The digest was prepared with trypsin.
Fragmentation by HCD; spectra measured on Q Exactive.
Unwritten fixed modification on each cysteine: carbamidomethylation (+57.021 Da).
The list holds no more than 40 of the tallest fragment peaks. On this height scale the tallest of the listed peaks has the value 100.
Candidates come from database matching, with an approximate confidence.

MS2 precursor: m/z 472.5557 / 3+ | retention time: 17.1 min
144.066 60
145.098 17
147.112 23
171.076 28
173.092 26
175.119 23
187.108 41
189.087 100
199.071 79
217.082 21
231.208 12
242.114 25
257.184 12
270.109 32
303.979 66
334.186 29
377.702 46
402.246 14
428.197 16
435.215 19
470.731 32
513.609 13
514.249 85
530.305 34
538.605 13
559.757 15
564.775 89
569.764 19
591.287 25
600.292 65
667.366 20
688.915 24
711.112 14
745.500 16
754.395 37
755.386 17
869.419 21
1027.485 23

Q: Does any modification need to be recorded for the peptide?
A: No, nothing to report.

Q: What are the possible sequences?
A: DTATSADSHQNLR (almost certain, 99%)

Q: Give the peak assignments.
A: 145.098 -> int. TA-CO; 173.092 -> int. TA; 175.119 -> y1; 189.087 -> a2; 199.071 -> b2-H2O; 217.082 -> b2; 270.109 -> b3-H2O; 334.186 -> y5²⁺; 377.702 -> y6²⁺; 402.246 -> y3; 435.215 -> y7²⁺; 470.731 -> y8²⁺; 514.249 -> y9²⁺; 530.305 -> y4; 564.775 -> y10²⁺; 591.287 -> y11-H2O²⁺; 600.292 -> y11²⁺; 667.366 -> y5; 754.395 -> y6; 869.419 -> y7; 1027.485 -> y9

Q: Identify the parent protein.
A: N-acetylated-alpha-linked acidic dipeptidase 2 (NAALAD2, A0AAA9TAD7), residues 36 to 48.